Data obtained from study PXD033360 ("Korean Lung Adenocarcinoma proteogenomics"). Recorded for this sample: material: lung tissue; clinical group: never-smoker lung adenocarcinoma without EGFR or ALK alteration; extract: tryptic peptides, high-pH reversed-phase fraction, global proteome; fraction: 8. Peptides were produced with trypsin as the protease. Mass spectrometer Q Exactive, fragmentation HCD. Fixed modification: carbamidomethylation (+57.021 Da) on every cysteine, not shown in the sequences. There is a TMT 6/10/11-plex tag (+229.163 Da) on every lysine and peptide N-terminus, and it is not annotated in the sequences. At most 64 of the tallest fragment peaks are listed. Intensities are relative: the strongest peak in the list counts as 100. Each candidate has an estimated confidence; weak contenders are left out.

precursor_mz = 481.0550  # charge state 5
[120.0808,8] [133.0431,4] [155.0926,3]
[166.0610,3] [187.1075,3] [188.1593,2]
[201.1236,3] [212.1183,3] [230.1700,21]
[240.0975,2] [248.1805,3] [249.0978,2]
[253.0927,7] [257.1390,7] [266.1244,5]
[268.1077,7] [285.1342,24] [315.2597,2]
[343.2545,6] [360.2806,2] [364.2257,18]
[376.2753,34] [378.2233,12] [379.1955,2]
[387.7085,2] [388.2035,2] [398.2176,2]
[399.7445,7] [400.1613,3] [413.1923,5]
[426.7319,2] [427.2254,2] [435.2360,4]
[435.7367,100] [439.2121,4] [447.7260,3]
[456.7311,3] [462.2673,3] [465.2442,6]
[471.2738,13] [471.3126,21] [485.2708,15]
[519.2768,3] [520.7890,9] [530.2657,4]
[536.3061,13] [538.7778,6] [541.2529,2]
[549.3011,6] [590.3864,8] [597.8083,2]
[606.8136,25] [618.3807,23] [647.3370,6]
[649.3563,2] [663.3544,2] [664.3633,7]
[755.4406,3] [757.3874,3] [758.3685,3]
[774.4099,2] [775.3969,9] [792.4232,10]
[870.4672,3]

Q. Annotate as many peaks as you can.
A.
* 376.2753 = y1 +K
* 536.3061 = y2 +C
* 664.3633 = y3 +Q
* 792.4232 = y4 +Q
* 465.2442 = y5++ +H
* 538.7778 = y6++ +F
* 343.2545 = b1 +L
* 471.3126 = b2 +Q
* 618.3807 = b3 +F
* 755.4406 = b4 +H
* 378.2233 = b4++
* 870.4672 = b5 +D
* 435.7367 = b5++
* 485.2708 = b6++ +V
* 520.7890 = b7++ +A
* 549.3011 = b8++ +G
* 606.8136 = b9++ +D
* 663.3544 = b10++ +I
* 519.2768 = y2-NH3
* 647.3370 = y3-NH3
* 774.4099 = y4-H2O
* 775.3969 = y4-NH3
* 388.2035 = y4-NH3++
* 456.7311 = y5-NH3++
* 530.2657 = y6-NH3++
* 757.3874 = y11-H2O++
* 426.7319 = b5-H2O++
* 427.2254 = b5-NH3++
* 597.8083 = b9-H2O++
* 315.2597 = a1
* 590.3864 = a3
* 253.0927 = int. HD
* 257.1390 = int. FH-CO
* 266.1244 = int. HQ
* 285.1342 = int. FH
* 398.2176 = int. IFH
* 400.1613 = int. FHD
* 413.1923 = int. QFH
* 541.2529 = int. FHQQ
* 120.0808 = F immonium
* 133.0431 = C(cam) immonium
* 230.1700 = cleaved tag

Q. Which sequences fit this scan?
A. LQFHDVAGDIFHQQCK
Match confidence: 99%
Next best: -

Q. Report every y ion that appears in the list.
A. y1, y2, y3, y4, y5 and y6.

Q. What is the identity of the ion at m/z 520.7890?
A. m/z 520.7890 is identified as b7++, representing the first 7 residues (LQFHDVA), charge 2+.

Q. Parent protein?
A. Glucose-6-phosphate 1-dehydrogenase (G6PD, P11413), residues 371 to 386.